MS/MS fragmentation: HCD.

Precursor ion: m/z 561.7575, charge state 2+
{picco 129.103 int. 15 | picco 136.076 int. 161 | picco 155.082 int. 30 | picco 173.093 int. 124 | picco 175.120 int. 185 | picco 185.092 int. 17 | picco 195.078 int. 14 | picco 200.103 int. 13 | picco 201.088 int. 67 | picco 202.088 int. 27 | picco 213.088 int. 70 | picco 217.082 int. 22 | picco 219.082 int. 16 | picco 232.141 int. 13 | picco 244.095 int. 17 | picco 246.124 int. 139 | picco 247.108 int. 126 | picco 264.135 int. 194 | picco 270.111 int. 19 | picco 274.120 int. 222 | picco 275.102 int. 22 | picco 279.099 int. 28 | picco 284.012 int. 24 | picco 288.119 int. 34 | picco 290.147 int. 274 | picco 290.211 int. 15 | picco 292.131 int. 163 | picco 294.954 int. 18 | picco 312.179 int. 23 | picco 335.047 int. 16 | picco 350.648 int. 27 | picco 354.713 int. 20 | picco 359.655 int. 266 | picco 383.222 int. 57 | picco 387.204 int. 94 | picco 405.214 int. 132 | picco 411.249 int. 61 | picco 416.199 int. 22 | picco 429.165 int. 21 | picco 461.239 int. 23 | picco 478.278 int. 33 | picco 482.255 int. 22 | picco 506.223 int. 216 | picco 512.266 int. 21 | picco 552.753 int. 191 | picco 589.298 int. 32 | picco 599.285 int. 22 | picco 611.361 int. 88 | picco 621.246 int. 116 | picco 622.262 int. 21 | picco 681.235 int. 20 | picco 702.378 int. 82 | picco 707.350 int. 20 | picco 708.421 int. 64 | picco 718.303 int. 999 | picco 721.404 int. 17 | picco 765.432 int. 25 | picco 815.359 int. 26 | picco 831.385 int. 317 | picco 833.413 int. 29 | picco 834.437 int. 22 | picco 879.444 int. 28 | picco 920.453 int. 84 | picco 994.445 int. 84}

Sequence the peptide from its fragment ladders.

The precursor at m/z 561.7575, charge 2+, has a neutral mass of 1121.500 Da.

From the C-terminus, the y series, with water plus one proton (19.018) as its origin:
y1 175.120: +156.102 = R
y2 290.147: +115.027 = D
y4 506.223: +216.076 = maybe D + T, or E + S; order not shown
y5 621.246: +115.023 = D
y6 718.303: +97.057 = P
y7 831.385: +113.082 = L/I
y8 994.445: +163.060 = Y
MH+ exceeds the last y ion by 128.06, corresponding to Q

The b series is read from the N-terminus and starts from a proton (1.007):
b2 292.131: +291.124 = maybe Q + Y; order not shown
b3 405.214: +113.083 = L/I

Together the steps give QYLPD[gap 216.076]DR, with each open stretch written as its mass. Any L could be I.

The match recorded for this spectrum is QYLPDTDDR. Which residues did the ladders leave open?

The gap of 216.076 is TD, calculated 216.075.
Its calculated mass is 1121.499 Da, and the precursor gives 1121.500.

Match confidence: 99%
Fragment matches: 136.076 immonium Y, 175.120 y1, 185.092 internal PD-CO, 213.088 internal PD, 217.082 internal DT, 264.135 a2, 274.120 b2-H2O, 275.102 b2-NH3, 290.147 y2, 292.131 b2, 350.648 y6-H2O 2+, 359.655 y6 2+, 387.204 b3-H2O, 405.214 b3, 416.199 y7 2+, 429.165 internal PDTD, 506.223 y4, 552.753 prec-H2O 2+, 599.285 b5-H2O, 621.246 y5, 718.303 y6, 815.359 b7-H2O, 831.385 y7, 994.445 y8